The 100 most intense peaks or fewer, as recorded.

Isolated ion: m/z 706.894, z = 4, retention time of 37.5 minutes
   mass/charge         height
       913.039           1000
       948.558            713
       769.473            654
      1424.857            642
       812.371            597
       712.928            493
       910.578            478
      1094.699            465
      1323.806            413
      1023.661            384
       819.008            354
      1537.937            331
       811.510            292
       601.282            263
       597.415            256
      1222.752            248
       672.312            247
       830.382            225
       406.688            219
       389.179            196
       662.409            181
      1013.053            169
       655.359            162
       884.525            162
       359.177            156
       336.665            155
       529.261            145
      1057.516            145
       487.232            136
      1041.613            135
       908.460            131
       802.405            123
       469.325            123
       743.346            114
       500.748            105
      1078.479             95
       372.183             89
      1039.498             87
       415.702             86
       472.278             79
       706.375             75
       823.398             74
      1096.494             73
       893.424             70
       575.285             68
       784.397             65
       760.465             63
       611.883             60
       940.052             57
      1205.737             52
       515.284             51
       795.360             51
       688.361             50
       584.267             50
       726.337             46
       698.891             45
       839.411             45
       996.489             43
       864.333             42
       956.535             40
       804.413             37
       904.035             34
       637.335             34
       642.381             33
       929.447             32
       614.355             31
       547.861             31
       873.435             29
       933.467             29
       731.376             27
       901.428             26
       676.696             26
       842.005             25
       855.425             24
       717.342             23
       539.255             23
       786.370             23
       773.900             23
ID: C[+71.0371]ALQNAASVAGMVLTTQAIVVDKPKPK
Confidence: moderate, 70%
Also possible: anything else - very weak, 30%
Precursor neutral mass: 2823.547 Da
What each peak is:
b3 359.177
b4 487.232
y10++ 547.861
y5 597.415
b5 601.282
y11++ 611.883
y12++ 662.409
b6 672.312
y13++ 712.928
b7-NH3 726.337
b7 743.346
y14-H2O++ 760.465
y14++ 769.473
y7 811.510
b8-H2O 812.371
y15++ 819.008
b8 830.382
y16++ 884.525
y17-H2O++ 904.035
y8 910.578
y17++ 913.039
b9 929.447
y18-NH3++ 940.052
y18++ 948.558
y9 1023.661
b11-H2O 1039.498
y20++ 1041.613
b11 1057.516
y10 1094.699
y11-NH3 1205.737
y11 1222.752
y12 1323.806
y13 1424.857
y14 1537.937

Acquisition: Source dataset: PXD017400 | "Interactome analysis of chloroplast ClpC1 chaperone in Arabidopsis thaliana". The sample was prepared from Arabidopsis thaliana. The sample: material: rosette leaf, StrepTactin affinity eluate. enzyme=trypsin. Mass spectrometer: Q Exactive.